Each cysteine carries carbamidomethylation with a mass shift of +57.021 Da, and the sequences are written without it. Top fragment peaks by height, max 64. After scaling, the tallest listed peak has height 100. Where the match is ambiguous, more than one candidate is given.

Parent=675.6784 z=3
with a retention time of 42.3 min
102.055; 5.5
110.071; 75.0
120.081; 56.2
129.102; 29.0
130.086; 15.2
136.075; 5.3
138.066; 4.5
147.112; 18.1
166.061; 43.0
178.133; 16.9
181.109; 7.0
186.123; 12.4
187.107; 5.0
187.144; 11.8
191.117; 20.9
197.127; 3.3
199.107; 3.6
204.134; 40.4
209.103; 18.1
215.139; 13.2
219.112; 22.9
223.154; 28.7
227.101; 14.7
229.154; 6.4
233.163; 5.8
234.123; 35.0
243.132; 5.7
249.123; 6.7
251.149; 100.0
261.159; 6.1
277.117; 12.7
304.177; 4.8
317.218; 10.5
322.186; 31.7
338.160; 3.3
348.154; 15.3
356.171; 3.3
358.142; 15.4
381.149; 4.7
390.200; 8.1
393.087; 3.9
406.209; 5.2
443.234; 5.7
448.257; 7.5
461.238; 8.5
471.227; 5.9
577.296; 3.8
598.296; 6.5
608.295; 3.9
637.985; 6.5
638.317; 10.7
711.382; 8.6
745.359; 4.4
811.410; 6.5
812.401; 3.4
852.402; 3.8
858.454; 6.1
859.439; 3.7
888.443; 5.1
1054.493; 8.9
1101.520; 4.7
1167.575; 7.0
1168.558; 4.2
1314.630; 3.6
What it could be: unidentified
Observed mass: 2024.013 Da

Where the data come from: Source organism: Saccharomycopsis capsularis. Sample conditions: strain: CBS7262; material: cells; time: vegetative growth, 3 days; medium: YPD agar. The proteins were cleaved with trypsin. How were the spectra acquired? On Q Exactive, using HCD.